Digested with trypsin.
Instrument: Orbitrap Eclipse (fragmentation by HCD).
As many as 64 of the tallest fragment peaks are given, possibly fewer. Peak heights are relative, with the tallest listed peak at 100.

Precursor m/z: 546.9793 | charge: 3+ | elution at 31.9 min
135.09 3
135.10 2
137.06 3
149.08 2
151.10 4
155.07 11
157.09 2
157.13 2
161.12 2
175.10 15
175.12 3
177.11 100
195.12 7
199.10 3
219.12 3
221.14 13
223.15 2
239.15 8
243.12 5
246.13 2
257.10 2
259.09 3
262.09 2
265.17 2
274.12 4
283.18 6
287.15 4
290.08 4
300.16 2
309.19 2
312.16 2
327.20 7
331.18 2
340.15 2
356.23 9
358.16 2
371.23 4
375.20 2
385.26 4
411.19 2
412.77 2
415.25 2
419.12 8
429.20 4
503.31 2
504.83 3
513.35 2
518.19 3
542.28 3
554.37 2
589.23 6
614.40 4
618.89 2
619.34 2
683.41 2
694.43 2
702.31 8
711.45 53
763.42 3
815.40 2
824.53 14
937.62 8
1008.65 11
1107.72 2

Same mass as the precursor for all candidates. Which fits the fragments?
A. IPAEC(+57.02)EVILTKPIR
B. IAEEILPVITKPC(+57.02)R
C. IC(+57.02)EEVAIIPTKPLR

Answer: C
The matched b and y ions number 5 for A, 3 for B and 19 for C.

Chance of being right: 99%
Interpreted peaks:
| m/z | ion |
|---|---|
| 175.12 | y1 |
| 385.26 | y3 |
| 513.35 | y4 |
| 614.40 | y5 |
| 711.45 | y6 |
| 356.23 | y6 2+ |
| 824.53 | y7 |
| 412.77 | y7 2+ |
| 937.62 | y8 |
| 1008.65 | y9 |
| 504.83 | y9 2+ |
| 1107.72 | y10 |
| 554.37 | y10 2+ |
| 618.89 | y11 2+ |
| 683.41 | y12 2+ |
| 763.42 | y13 2+ |
| 274.12 | b2 |
| 702.31 | b6 |
| 815.40 | b7 |
| 694.43 | y6-NH3 |
| 246.13 | a2 |
| 300.16 | int. EVA |
| 309.19 | int. PTK-H2O |
| 327.20 | int. PTK |
| 340.15 | int. EEV-H2O |
| 358.16 | int. EEV |
| 419.12 | int. C(+57.02)EE |
| 429.20 | int. EEVA |
| 518.19 | int. C(+57.02)EEV |